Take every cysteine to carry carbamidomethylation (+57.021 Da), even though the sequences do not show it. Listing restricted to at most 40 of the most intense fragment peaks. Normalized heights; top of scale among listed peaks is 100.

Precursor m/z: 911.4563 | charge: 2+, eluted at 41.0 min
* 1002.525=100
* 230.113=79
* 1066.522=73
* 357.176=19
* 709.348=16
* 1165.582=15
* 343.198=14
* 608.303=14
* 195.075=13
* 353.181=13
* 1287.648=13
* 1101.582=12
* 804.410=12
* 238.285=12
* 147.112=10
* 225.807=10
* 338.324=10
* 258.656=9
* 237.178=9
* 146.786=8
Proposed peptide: TQLQDAVPM[Oxidation]TLGQEFK, probability 0.90
Modifications: oxidation on M9; Theoretical neutral mass: 1820.8979 Da; Error: +0.1 ppm; Intensity explained: 73%; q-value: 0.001; Source protein: Aspartate ammonia-lyase (Fjoh_3403, A5FEE7); Measured neutral mass: 1820.898 Da; Order not fixed by the main ion series: T1-Q2, Q4-A6, P8-L11, G12-F15
Identified fragments: 147.112 y1 | 230.113 b2 | 343.198 b3 | 357.176 int LQD | 608.303 y5 | 1002.525 y9-64 | 1066.522 y9 | 1165.582 y10 | 1287.648 y12-64

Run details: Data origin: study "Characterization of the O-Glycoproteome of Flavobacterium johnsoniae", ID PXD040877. This one is from Flavobacterium johnsoniae UW101. Sample details: strain: UW101; extract: SDS-PAGE gel bands, trypsin digest. The digest was prepared with trypsin. Acquisition instrument: Orbitrap Fusion Lumos.